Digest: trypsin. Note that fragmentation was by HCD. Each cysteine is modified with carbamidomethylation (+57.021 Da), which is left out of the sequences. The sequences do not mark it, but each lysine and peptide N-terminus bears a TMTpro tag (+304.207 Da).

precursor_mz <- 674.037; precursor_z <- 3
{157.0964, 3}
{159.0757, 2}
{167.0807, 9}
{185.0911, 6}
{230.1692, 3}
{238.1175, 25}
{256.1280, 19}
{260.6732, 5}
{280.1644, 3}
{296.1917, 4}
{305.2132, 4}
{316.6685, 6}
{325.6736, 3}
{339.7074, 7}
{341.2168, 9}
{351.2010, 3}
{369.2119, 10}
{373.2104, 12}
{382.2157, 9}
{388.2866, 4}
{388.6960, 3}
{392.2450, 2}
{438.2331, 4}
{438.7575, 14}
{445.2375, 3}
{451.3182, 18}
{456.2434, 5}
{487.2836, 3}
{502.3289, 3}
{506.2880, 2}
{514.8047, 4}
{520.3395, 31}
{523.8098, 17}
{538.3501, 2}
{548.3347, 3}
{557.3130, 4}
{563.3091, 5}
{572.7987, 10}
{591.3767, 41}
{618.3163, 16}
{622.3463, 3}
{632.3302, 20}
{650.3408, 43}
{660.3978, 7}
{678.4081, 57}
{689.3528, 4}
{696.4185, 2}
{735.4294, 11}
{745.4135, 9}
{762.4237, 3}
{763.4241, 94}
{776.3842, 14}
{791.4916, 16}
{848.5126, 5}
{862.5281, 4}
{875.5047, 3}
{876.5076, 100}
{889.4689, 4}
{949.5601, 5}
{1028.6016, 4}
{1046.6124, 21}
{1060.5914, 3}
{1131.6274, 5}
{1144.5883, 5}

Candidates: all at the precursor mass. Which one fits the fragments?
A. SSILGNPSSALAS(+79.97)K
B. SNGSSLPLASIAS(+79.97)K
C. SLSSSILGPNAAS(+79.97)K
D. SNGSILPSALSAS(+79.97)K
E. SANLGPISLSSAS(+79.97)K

It is D, SNGSILPSALSAS(+79.97)K. Matched fragment ions of the b and y series: 8 for A, 11 for B, 4 for C, 17 for D and 6 for E.

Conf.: 99%
Annotated peaks:
157.0964	internal-PS-CO
159.0757	internal-SA
167.0807	internal-PS-H2O
185.0911	internal-PS
238.1175	internal-PSA-H2O
256.1280	internal-PSA
260.6732	y2-H3PO4++
296.1917	y3-H3PO4++
305.2132	intact tag
339.7074	y4-H3PO4++
369.2119	internal-LPSA
388.6960	y4++
392.2450	b1
445.2375	y5++
451.3182	y1
456.2434	internal-PSALS
506.2880	b2
520.3395	y2-H3PO4
523.8098	y8-H3PO4++
563.3091	b3
572.7987	y8++
591.3767	y3-H3PO4
618.3163	y2
622.3463	a4
632.3302	b4-H2O
650.3408	b4
678.4081	y4-H3PO4
689.3528	y3
735.4294	a5
745.4135	b5-H2O
763.4241	b5
776.3842	y4
791.4916	y5-H3PO4
848.5126	a6
862.5281	y6-H3PO4
876.5076	b6
889.4689	y5
949.5601	y7-H3PO4
1046.6124	y8-H3PO4
1060.5914	b8
1131.6274	b9
1144.5883	y8